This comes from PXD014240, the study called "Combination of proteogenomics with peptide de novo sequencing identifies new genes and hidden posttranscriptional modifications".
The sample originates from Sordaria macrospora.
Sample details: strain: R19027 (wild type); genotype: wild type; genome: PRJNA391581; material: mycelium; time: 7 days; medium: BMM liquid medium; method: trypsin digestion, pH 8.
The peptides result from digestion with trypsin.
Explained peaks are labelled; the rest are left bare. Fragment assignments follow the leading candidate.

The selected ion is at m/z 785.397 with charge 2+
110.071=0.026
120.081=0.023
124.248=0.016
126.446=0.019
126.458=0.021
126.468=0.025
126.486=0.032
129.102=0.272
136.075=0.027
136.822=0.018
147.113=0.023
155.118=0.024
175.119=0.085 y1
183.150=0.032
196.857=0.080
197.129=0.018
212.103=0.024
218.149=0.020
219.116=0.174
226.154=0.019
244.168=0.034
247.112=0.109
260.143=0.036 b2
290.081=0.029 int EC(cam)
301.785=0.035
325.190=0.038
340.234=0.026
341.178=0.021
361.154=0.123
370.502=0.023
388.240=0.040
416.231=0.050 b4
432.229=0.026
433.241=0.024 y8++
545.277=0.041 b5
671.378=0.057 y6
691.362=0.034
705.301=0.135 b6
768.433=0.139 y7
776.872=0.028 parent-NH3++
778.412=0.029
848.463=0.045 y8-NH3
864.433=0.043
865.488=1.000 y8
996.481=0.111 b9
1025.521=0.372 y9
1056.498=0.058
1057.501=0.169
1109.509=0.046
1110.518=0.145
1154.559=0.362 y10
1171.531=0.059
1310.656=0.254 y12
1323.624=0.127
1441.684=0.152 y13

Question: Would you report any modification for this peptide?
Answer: Yes, the peptide bears carbamidomethylation on C6.

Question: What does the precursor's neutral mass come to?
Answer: 1568.779 Da; that is (m/z − 1.00728) times 2.

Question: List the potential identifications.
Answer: KMGVEC(cam)PPPLTNAR
Assignment confidence: confident